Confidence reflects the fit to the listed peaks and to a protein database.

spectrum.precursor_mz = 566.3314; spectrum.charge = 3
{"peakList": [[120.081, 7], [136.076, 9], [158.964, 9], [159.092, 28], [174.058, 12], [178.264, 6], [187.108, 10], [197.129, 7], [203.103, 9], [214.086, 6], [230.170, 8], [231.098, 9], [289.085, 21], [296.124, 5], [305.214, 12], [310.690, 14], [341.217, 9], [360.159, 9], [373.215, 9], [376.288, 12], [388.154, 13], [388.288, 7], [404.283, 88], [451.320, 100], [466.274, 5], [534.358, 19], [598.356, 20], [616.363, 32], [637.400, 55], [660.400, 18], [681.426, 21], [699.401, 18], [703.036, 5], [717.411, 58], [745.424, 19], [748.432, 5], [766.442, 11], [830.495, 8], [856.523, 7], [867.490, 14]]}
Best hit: (+304.21)-VPDTITEWK(+304.21) (secure)
Calculated mass: 1695.9693 Da | Explained intensity: 67% | Backbone bonds with an ion: 7 of 8 | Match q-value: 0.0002 | Measured neutral mass: 1695.972 Da
Assignments: imm. W 159.092; int. TE-CO 203.103; int. TE 231.098; cleaved tag 305.214; y2-NH3++ 310.690; a1 376.288; b1 404.283; y1 451.320; b3-H2O 598.356; b3 616.363; y2 637.400; b4-H2O 699.401; b4 717.411; y3-H2O 748.432; y3 766.442; b5 830.495; y4 867.490

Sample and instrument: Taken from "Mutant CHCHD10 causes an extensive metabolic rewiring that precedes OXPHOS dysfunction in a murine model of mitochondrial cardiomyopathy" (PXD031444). Source organism: Mus musculus. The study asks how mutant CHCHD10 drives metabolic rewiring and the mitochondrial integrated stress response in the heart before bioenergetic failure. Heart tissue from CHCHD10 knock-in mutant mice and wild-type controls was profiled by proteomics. Experimental condition: material: heart. Digestion enzyme: trypsin. Peptides were fragmented with HCD and the spectra were recorded on Orbitrap Fusion Lumos.